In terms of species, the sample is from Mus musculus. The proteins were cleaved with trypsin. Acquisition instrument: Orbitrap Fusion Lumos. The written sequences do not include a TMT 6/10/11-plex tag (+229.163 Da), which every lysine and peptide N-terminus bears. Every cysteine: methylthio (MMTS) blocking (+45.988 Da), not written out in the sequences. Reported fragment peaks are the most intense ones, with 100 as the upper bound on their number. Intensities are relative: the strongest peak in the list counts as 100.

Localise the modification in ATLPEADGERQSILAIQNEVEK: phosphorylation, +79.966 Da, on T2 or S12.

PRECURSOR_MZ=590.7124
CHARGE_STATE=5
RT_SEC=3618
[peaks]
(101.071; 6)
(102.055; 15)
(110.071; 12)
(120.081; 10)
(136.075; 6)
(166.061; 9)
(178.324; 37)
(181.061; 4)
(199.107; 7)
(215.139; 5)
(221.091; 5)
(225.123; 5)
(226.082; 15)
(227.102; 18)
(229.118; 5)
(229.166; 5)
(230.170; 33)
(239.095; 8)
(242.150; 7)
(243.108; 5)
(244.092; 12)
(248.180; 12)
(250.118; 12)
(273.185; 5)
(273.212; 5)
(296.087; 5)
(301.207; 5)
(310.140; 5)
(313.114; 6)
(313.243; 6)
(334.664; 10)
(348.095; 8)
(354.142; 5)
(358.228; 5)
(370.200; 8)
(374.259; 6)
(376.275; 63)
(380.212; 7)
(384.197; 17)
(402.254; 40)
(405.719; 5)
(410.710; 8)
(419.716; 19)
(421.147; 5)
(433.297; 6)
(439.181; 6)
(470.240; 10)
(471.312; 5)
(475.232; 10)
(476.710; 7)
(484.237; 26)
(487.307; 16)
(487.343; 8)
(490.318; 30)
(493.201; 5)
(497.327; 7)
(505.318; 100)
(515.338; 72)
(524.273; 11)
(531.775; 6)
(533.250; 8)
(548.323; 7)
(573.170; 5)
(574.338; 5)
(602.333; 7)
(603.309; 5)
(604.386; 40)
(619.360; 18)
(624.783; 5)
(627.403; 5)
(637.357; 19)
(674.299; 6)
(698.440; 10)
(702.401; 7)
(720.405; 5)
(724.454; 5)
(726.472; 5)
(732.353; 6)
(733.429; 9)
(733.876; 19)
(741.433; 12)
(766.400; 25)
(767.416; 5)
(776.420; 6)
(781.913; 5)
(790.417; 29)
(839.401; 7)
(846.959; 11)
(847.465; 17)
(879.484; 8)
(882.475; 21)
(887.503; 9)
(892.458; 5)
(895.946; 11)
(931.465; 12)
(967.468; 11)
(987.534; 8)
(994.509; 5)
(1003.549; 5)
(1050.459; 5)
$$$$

The peptide is ATLPEADGERQS[+79.9663]ILAIQNEVEK; the site is S12. The modification must be on S12, not on T2, to fit b2 at 402.254, b3 at 515.338 and b5 at 741.433.

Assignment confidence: 0.99
Peaks accounted for:
Q immonium	101.071
E immonium	102.055
internal-PE-CO	199.107
internal-TL	215.139
internal-NE-H2O	226.082
internal-PE	227.102
internal-EV	229.118
cleaved tag	230.170
internal-IQ	242.150
internal-QN	243.108
internal-NE	244.092
a1	273.212
b1	301.207
a2	374.259
y1	376.275
b2	402.254
y2-H2O	487.307
a3	487.343
b3-H2O	497.327
y2	505.318
b3	515.338
y3	604.386
y4	733.429
b12-H3PO4++	733.876
b5	741.433
b13-H3PO4++	790.417
b13++	839.401
b14-H3PO4++	846.959
y5	847.465
b15-H3PO4++	882.475
b14++	895.946
b15++	931.465
Likely co-fragmented peptide: FM[+15.9949]IELDGTENK (3+), giving y2 490.318, b2 524.273, y3 619.360, b3 637.357, y4 720.405, b4 766.400, b5 879.484, y6 892.458, b6 994.509